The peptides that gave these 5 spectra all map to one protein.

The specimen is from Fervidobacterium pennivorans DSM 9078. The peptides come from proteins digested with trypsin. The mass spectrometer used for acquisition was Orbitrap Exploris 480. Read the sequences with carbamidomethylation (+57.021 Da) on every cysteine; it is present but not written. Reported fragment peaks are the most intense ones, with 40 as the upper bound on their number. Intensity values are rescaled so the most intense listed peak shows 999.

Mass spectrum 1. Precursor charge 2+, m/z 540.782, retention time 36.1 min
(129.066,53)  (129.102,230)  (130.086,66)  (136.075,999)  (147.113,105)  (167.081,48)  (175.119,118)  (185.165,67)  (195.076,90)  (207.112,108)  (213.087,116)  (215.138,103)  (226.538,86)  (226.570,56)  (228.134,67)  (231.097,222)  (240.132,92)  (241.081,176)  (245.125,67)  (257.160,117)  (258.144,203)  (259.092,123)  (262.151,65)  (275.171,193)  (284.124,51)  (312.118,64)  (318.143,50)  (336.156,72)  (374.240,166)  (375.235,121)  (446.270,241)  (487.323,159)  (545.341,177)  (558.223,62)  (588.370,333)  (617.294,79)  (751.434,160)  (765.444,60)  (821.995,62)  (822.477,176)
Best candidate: EEAYTLVQK [very strong]
Peak annotations: y1-H2O = 129.10 | y1-NH3 = 130.09 | imm Y = 136.08 | y1 = 147.11 | int TL = 215.14 | int VQ = 228.13 | a2 = 231.10 | b2-H2O = 241.08 | y2-H2O = 257.16 | y2-NH3 = 258.14 | b2 = 259.09 | y2 = 275.17 | b3-H2O = 312.12 | int AYT-H2O = 318.14 | int AYT = 336.16 | y3 = 374.24 | y4 = 487.32 | y5 = 588.37 | y6 = 751.43 | y7 = 822.48

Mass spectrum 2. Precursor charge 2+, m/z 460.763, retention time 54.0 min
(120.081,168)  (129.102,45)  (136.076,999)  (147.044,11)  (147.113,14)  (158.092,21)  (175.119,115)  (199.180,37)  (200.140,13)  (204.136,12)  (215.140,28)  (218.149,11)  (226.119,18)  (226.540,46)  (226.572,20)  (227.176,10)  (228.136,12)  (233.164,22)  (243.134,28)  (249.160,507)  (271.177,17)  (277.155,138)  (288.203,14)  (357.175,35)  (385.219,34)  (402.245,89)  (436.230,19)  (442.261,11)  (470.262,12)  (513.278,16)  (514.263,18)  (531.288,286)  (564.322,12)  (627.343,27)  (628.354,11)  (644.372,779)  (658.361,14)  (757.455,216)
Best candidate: YLIENLR [very strong]
Peak annotations: imm Y = 136.08 | y1-NH3 = 158.09 | y1 = 175.12 | int LI-CO = 199.18 | int NL-CO = 200.14 | int IE-CO = 215.14 | int LI = 227.18 | int NL = 228.14 | int IE = 243.13 | a2 = 249.16 | y2-NH3 = 271.18 | b2 = 277.16 | y2 = 288.20 | int IEN = 357.18 | y3-NH3 = 385.22 | y3 = 402.25 | int LIEN = 470.26 | y4-H2O = 513.28 | y4-NH3 = 514.26 | y4 = 531.29 | y5-NH3 = 627.34 | y5 = 644.37 | y6 = 757.46

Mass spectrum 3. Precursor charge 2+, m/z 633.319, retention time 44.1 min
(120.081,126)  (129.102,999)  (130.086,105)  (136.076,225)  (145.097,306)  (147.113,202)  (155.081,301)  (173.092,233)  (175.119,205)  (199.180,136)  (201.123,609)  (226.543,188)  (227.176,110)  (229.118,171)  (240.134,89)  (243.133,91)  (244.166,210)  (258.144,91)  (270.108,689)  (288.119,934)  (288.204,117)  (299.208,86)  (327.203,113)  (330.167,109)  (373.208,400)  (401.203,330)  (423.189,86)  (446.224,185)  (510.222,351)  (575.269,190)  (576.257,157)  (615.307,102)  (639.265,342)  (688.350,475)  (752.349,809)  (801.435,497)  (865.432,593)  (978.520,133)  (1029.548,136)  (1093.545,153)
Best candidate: ATDIILESM[+15.9949]EK [very strong]
Peak annotations: y1-H2O = 129.10 | y1-NH3 = 130.09 | a2 = 145.10 | y1 = 147.11 | b2-H2O = 155.08 | b2 = 173.09 | int II-CO = 199.18 | int DI-CO = 201.12 | int II = 227.18 | int DI = 229.12 | int LE = 243.13 | y2-H2O = 258.14 | b3-H2O = 270.11 | b3 = 288.12 | int TDI = 330.17 | a4 = 373.21 | b4 = 401.20 | y3 = 423.19 | y4-CH4SO = 446.22 | y4 = 510.22 | y5-CH4SO = 575.27 | y5 = 639.27 | y6-CH4SO = 688.35 | y6 = 752.35 | y7-CH4SO = 801.44 | y7 = 865.43 | y8 = 978.52 | y9-CH4SO = 1029.55 | y9 = 1093.55

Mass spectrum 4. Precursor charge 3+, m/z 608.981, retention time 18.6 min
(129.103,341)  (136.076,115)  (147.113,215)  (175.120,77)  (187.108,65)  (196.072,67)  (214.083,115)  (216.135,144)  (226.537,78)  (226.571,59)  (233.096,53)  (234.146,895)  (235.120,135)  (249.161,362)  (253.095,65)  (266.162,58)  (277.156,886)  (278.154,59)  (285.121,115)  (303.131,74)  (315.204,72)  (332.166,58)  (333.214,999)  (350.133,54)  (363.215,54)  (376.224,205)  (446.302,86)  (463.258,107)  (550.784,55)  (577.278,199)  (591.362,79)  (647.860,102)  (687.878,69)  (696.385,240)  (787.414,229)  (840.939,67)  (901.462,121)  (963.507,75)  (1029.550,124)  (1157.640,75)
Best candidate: GSSAMPHKKNPILCER [very strong]
Peak annotations: y1 = 175.12 | b3-H2O = 214.08 | b4-H2O = 285.12 | b4 = 303.13 | int PHK = 363.22 | y4 = 577.28 | y10 2+ = 647.86 | y11-NH3 2+ = 687.88 | y11 2+ = 696.39 | y6 = 787.41 | y14 2+ = 840.94 | y7 = 901.46 | y8 = 1029.55 | y9 = 1157.64

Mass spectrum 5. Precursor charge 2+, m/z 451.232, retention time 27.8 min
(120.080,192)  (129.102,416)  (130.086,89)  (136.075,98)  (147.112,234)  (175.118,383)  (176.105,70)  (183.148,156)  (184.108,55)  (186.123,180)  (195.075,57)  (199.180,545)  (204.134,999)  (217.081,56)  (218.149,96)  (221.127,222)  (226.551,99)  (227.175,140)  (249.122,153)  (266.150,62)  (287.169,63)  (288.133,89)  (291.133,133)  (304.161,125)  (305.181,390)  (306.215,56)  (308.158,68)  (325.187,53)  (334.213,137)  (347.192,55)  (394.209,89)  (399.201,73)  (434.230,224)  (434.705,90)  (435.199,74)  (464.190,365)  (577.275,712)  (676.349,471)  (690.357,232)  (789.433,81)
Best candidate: NPILCER [very strong]
Peak annotations: y1 = 175.12 | a2 = 184.11 | b2-NH3 = 195.08 | y2 = 304.16 | b3-NH3 = 308.16 | b3 = 325.19 | y6 2+ = 394.21 | y3 = 464.19 | y4 = 577.28 | y5 = 690.36

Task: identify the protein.
Adenylosuccinate lyase (Ferpe_1988, H9UEU3).

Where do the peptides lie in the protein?
ATDIILESMEK (109-119), GSSAMPHKKNPILCER (261-276), NPILCER (270-276), YLIENLR (329-335), EEAYTLVQK (369-377).

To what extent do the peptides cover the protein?
43 of 431 residues, which is 10%.